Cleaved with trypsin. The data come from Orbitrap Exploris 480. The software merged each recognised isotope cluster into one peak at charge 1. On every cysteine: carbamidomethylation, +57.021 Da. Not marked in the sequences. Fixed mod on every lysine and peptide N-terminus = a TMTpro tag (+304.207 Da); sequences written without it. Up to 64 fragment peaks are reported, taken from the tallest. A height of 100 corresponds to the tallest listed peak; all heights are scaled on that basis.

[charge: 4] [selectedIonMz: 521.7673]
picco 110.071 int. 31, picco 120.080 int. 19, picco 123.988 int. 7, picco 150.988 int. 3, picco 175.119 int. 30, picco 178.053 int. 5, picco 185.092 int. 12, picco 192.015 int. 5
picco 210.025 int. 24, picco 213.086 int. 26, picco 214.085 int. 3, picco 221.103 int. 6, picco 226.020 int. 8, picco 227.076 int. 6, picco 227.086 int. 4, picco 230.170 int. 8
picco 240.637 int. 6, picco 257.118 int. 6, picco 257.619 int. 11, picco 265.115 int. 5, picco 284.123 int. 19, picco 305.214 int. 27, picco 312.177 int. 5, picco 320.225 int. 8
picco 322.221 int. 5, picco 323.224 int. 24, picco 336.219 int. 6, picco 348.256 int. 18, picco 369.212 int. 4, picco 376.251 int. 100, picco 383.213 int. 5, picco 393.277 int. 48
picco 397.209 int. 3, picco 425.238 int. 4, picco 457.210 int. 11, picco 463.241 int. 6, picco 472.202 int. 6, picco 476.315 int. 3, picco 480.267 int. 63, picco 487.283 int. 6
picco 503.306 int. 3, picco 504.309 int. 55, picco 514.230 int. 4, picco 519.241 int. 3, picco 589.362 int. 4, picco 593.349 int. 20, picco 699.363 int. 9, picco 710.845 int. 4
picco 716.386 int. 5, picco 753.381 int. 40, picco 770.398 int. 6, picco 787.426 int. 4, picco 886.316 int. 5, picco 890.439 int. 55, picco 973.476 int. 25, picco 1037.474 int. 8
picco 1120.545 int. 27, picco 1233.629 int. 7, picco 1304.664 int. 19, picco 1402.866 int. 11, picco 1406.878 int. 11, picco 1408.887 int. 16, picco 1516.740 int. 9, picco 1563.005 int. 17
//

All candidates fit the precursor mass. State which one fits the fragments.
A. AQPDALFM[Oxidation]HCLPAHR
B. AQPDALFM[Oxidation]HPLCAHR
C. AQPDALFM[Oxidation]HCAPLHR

AQPDALFM[Oxidation]HCLPAHR, candidate A.

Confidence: 99%
Fragment matches: Imm-H at 110.071, Imm-F at 120.080, y1 at 175.119, internal PD-CO at 185.092, internal PD at 213.086, y4(2+) at 240.637, internal PDA at 284.123, cleaved tag at 305.214, y2 at 312.177, a1 at 348.256, b1 at 376.251, y3 at 383.213, internal PDAL at 397.209, y4-NH3 at 463.241, a2 at 476.315, y4 at 480.267, b2-NH3 at 487.283, b2 at 504.309, y8(2+) at 519.241, y5 at 593.349, b4-NH3 at 699.363, b4 at 716.386, y6 at 753.381, b5-NH3 at 770.398, b5 at 787.426, y7 at 890.439, y8-CH4SO at 973.476, y8 at 1037.474, y9-CH4SO at 1120.545, y10-CH4SO at 1233.629, y11-CH4SO at 1304.664, y13-CH4SO at 1516.740